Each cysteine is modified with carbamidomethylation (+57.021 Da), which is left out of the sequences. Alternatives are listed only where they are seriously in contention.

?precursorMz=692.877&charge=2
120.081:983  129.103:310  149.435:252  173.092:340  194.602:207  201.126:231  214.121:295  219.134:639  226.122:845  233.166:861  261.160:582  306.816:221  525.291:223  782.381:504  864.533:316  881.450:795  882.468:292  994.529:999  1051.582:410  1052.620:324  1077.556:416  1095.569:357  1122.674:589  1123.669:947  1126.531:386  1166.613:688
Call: LQDRGPDVLTATV [fairly high]
PTMs: none; Theoretical neutral mass: 1383.7358 Da; Bonds covered: 5 of 12; Organism: Homo sapiens; Stretches of unproven order: L1-D7, T12-V13
Peaks accounted for:
mz,ion
994.53,b9
881.45,b8
1166.61,b11
219.13,y2
782.38,b7
1077.56,b10-H2O
1095.57,b10
201.13,y2-H2O

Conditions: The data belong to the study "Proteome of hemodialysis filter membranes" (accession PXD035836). The sample derives from Homo sapiens. Sample conditions: material: hemodialysis membrane eluate; clinical group: end stage renal disease; treatment: hemodialysis; extract: chaotropic buffer elution; time: day 5; method: Orbitrap Exploris 480 with FAIMS. The protein sample was treated with trypsin for digestion. The fragmentation method was HCD.